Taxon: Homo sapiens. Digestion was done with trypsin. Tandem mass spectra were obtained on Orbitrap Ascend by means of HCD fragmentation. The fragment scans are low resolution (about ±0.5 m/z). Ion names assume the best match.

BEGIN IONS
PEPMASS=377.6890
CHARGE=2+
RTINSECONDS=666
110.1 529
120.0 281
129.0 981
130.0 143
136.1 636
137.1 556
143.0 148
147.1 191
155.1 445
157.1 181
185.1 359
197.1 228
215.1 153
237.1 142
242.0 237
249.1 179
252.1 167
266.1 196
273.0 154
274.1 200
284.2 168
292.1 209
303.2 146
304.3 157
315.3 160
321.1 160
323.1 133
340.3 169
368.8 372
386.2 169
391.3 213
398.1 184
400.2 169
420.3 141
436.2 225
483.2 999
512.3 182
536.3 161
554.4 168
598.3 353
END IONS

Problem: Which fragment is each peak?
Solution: y1 at 185.1, y3 at 386.2, y4 at 483.2, y5 at 598.3, b2 at 157.1, a2 at 129.0, precursor-H2O^2+ at 368.8

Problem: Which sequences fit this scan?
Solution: GVDPNSR[Label:13C(6)15N(4)]
Chance of being right: 0.99

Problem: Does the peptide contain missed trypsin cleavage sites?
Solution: None were missed.